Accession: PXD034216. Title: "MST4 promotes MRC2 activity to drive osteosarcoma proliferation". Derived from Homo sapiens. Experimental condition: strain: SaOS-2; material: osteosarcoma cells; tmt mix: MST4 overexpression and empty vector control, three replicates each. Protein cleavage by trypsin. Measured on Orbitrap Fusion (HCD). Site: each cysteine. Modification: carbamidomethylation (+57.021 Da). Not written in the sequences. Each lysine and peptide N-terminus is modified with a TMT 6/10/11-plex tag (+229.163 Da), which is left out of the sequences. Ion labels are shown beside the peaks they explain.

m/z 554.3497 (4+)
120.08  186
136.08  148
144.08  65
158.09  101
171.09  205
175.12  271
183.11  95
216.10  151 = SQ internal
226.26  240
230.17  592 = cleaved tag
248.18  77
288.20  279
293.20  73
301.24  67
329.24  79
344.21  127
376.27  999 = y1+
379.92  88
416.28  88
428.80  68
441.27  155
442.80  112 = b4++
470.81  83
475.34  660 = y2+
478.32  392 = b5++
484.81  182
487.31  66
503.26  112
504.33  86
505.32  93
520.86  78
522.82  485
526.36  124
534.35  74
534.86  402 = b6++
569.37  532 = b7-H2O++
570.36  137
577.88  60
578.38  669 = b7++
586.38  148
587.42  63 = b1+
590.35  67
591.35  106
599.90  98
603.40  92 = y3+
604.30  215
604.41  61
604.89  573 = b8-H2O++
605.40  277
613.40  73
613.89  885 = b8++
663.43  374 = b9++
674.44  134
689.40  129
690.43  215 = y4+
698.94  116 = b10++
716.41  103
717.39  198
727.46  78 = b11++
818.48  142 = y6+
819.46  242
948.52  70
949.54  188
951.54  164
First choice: KPTVALSAVAGASQVK, very high, 99%
Molecular formula: C91[13C]12H179N22[15N]3O27
Calculated monoisotopic mass: 2213.3716 Da
Precursor mass error: -0.9 ppm
Matched intensity: 53%
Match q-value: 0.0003
Taxon: Homo sapiens
Observed mass: 2213.370 Da
Order not fixed by the main ion series: P2-V4